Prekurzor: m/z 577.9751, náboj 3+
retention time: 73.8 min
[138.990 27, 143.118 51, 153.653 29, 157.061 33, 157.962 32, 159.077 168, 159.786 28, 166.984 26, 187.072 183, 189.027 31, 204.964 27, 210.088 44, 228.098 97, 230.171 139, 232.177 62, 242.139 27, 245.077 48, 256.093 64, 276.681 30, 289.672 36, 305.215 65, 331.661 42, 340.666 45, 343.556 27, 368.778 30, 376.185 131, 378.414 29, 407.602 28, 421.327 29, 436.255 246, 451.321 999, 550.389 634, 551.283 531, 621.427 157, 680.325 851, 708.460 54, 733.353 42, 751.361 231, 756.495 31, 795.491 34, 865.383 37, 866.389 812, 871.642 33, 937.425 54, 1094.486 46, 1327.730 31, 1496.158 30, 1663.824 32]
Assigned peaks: 159.077 -> int AS; 187.072 -> int AD; 245.077 -> int DE; 305.215 -> tag ion; 436.255 -> b1; 451.321 -> y1; 550.389 -> y2; 551.283 -> b2; 621.427 -> y3; 680.325 -> b3; 708.460 -> y4; 733.353 -> b4-H2O; 751.361 -> b4; 795.491 -> y5; 866.389 -> b5; 937.425 -> b6
Leading candidate: (tmtpro)-MDEADASSAVK(tmtpro) [very strong]
Modified residues: a TMTpro tag on the N-terminus and a TMTpro tag on K11
Theoretical neutral mass: 1730.9006 Da
Mass error: +1.7 ppm
Share of listed intensity explained: 79%
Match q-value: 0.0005
Source protein: TAR DNA-binding protein 43 (Tardbp, A0A8I6GLU8)
Position in protein: 85-95
Taxon: Rattus norvegicus

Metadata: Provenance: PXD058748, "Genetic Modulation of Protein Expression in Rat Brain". The sample was taken from Rattus norvegicus. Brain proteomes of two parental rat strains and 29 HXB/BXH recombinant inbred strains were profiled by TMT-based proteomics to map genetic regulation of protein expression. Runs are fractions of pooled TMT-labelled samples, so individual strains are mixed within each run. Protease: trypsin. Fragmentation by HCD; spectra measured on Orbitrap Fusion.